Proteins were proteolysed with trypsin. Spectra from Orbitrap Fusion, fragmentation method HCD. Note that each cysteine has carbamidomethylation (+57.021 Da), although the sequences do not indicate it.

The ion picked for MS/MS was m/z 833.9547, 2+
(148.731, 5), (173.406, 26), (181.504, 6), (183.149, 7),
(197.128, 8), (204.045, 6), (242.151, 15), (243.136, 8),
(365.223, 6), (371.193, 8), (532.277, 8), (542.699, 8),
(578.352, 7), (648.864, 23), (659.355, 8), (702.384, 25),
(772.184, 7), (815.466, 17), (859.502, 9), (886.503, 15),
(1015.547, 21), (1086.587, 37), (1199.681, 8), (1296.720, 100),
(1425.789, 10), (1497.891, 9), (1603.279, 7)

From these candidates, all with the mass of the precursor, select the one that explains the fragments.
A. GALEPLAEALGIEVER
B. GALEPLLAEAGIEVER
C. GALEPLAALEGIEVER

A
A count of matched b and y ions gives 11 for A, 8 for B and 9 for C.

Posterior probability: 99%
Interpreted peaks: b_3 242.151; int. LE 243.136; b_4 371.193; y_4 532.277; y_12(2+) 648.864; y_6 702.384; y_7 815.466; y_8 886.503; y_9 1015.547; y_10 1086.587; y_11 1199.681; y_12 1296.720